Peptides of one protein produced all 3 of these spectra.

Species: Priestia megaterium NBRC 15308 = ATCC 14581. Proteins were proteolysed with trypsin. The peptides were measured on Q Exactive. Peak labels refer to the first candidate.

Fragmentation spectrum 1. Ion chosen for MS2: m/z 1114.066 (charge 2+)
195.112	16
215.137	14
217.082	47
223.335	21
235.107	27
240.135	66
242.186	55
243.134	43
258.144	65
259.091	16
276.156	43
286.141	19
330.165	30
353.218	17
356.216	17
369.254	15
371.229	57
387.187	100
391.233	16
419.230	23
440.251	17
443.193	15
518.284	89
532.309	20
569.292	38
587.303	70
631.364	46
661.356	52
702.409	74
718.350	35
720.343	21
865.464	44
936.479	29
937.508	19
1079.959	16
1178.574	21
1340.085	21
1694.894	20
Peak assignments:
mz,ion
387.187,y3-H2O
518.284,y4
702.409,y6
587.303,b5
258.144,y2-H2O
371.229,int LKE
242.186,int LK
217.082,b2
631.364,y5
865.464,y7
243.134,int IE
276.156,y2
569.292,b5-H2O
718.350,b6
330.165,b3
235.107,int AY
419.230,int IAYA
353.218,int LKE-H2O
440.251,b4-H2O
356.216,int IEI
259.091,int EE
215.137,int IE-CO
Likeliest peptide: TDLKEMSMIEIAYALLEEK - 0.99

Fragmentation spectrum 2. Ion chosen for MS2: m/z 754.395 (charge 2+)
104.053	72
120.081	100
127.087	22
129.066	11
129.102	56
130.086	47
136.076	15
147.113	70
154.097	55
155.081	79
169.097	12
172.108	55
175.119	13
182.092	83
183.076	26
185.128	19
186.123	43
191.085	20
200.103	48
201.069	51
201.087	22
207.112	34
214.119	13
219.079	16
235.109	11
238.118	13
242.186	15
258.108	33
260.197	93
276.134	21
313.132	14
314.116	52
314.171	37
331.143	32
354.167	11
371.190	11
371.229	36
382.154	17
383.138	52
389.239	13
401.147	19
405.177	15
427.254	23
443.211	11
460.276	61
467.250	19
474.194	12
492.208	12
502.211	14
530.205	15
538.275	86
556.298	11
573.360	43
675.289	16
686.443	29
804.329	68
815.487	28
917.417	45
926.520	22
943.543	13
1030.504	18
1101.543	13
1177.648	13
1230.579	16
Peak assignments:
mz,ion
120.081,F immonium
260.197,y2
182.092,b2-H2O
104.053,M immonium
147.113,y1
804.329,b7-H2O
460.276,y4
129.102,y1-H2O
172.108,a2
314.116,b3-NH3
201.069,int MS-H2O
200.103,b2
130.086,y1-NH3
917.417,b8-H2O
573.360,y5
314.171,int IAE
371.229,y3-H2O
207.112,int SF-CO
258.108,int QE
331.143,b3
686.443,y6
815.487,y7
183.076,b2-NH3
427.254,int EIIA
926.520,y8-NH3
201.087,int AE
276.134,int FQ
191.085,int MS-CO
185.128,int IA
401.147,b4-NH3
1030.504,b9-H2O
675.289,b6-H2O
1230.579,b11-H2O
219.079,int MS
405.177,int FQE
242.186,y2-H2O
313.132,b3-H2O
943.543,y8
1101.543,b10-H2O
1177.648,y10
389.239,y3
492.208,int SFQE
371.190,int QEI
235.109,int SF
Likeliest peptide: QAMSFQEIIAEIK - 0.99

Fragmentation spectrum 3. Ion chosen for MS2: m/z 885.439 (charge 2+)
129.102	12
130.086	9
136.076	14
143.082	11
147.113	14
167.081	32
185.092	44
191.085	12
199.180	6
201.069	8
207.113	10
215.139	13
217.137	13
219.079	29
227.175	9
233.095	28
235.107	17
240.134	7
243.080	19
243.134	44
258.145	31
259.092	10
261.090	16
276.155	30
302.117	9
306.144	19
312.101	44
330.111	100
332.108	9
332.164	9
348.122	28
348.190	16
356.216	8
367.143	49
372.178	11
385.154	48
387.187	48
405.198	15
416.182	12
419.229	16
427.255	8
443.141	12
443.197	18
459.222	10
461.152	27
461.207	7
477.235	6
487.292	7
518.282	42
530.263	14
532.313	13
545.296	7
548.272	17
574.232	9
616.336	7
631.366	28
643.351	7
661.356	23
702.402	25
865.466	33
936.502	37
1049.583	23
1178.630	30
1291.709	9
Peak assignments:
mz,ion
330.111,b3-H2O
387.187,y3-H2O
243.134,int IE
518.282,y4
936.502,y8
865.466,y7
258.145,y2-H2O
276.155,y2
1178.630,y10
219.079,int MS
631.366,y5
348.122,b3
233.095,a2
461.152,b4-H2O
702.402,y6
1049.583,y9
243.080,b2-H2O
306.144,int AYA
235.107,int AY
419.229,int IAYA
348.190,int IAY
261.090,b2
405.198,y3
136.076,Y immonium
147.113,y1
215.139,int IE-CO
129.102,y1-H2O
191.085,int MS-CO
372.178,int LEE
259.092,int EE
207.113,int AY-CO
574.232,b5-H2O
332.164,int SMI
130.086,y1-NH3
1291.709,y11
227.175,int LL
356.216,int IEI
201.069,int MS-H2O
427.255,int IEIA
461.207,int SMIE
199.180,int LL-CO
477.235,int EIAY
Likeliest peptide: EMSMIEIAYALLEEK - 0.99

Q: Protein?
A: Probable DNA-directed RNA polymerase subunit delta (rpoE, A0A0B6AMA4).

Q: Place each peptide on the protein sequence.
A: TDLKEMSMIEIAYALLEEK (9-27), EMSMIEIAYALLEEK (13-27), QAMSFQEIIAEIK (31-43).

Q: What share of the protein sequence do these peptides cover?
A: 32 of 178 residues; coverage 18%.